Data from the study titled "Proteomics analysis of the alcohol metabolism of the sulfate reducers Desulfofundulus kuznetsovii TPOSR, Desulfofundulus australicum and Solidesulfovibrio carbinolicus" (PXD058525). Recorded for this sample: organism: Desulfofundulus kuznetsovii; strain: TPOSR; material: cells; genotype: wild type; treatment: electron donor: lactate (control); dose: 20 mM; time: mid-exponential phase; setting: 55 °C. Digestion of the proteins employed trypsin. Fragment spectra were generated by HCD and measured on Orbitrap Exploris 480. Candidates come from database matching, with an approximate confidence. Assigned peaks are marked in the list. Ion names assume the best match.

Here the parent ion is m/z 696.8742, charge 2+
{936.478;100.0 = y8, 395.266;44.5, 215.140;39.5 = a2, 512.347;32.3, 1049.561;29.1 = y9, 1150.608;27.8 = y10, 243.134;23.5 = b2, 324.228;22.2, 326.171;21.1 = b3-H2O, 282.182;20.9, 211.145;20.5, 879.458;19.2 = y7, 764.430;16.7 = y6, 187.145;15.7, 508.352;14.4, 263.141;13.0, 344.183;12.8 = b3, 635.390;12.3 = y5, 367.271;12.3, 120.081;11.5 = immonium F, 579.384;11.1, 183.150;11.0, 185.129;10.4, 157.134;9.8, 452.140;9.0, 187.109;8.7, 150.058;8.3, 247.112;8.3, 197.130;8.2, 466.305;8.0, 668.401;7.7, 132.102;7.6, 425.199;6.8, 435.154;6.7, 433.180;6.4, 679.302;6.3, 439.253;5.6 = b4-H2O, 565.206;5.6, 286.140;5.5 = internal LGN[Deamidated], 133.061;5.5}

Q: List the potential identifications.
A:
  ELTLGN[Deamidated]ETVLFR 99%

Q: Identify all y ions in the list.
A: y5, y6, y7, y8, y9 and y10.

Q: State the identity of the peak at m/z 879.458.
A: It is y7 at m/z 879.458: the last 7 residues (NETVLFR), charge 1+.

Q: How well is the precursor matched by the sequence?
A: Using the theoretical m/z of 696.8721, one obtains an error of +3.0 ppm.